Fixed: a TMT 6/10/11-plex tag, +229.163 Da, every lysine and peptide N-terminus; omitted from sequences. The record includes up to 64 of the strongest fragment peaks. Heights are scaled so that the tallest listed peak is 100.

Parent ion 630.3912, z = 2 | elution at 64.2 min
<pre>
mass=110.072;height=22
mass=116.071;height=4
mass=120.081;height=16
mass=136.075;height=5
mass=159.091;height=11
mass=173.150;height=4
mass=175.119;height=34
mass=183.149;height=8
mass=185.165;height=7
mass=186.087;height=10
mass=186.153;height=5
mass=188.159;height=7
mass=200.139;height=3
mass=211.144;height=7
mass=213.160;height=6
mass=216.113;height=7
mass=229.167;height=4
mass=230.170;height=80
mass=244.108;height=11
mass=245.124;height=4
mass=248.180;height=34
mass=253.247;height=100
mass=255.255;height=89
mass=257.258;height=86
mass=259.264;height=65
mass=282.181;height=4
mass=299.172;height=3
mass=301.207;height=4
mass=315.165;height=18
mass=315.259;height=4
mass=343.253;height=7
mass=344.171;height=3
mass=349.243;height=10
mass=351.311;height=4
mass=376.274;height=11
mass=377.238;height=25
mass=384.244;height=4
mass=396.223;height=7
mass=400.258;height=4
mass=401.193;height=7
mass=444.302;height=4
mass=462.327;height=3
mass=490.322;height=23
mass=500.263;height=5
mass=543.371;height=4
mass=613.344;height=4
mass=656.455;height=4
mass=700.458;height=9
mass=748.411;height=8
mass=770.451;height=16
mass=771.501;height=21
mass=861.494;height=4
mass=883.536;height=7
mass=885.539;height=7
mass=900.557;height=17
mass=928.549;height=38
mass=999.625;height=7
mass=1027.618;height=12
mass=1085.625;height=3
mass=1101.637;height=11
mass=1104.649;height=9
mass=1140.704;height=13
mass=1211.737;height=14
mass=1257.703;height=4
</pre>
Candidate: FLPIANISR
Est. probability: 99%
Other contenders: nothing close
Mods: only the fixed ones
Calculated mass: 1258.7600 Da
Matched intensity: 26%
Bonds covered: 6 of 8
Observed mass: 1258.768 Da
Order not shown by the fragments: P3-I4, I7-S8
Ions assigned:
- 120.081: immonium F
- 175.119: y1
- 230.170: tag ion
- 245.124: y2-NH3
- 349.243: a1
- 377.238: b1
- 462.327: a2
- 490.322: b2
- 700.458: b4
- 770.451: y7
- 771.501: b5
- 883.536: y8
- 885.539: b6

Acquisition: In terms of species, the sample is from Lathyrus oleraceus subsp. oleraceus. Experimental condition: material: seed protein isolate. Digest: trypsin. Instrument for these spectra: Q Exactive.